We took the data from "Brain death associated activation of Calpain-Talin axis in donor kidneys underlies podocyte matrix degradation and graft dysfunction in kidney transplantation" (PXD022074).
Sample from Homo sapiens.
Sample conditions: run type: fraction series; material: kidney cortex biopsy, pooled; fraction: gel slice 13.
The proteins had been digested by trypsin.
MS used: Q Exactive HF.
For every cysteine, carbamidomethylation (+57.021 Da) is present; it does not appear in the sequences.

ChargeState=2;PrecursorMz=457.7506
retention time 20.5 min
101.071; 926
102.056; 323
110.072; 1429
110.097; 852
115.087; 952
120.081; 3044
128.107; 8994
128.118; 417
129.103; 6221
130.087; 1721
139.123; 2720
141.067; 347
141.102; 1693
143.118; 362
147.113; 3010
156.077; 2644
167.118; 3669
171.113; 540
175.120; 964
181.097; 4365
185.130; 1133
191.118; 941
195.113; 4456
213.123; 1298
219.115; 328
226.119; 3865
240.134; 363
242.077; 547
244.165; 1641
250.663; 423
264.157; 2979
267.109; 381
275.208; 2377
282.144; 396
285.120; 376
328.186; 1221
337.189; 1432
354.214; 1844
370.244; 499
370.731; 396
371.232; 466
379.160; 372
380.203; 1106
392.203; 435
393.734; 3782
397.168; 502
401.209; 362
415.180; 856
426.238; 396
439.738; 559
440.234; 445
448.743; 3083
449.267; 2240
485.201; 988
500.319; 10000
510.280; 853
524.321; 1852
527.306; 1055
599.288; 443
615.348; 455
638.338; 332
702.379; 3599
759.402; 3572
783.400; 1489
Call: [+42.0106]-LGSDPQKK
P(correct): 80%
Observed mass: 913.487 Da
Peak annotations:
mz,ion
147.113,y1
275.208,y2
500.319,y4
250.663,y4²⁺
615.348,y5
702.379,y6
759.402,y7
380.203,y7²⁺
213.123,b2
415.180,b4
129.103,y1-H2O
130.087,y1-NH3
195.113,b2-H2O
282.144,b3-H2O
397.168,b4-H2O
128.107,a1
185.130,a2
448.743,precursor-H2O²⁺
226.119,internal PQ
354.214,internal PQK
101.071,imm. Q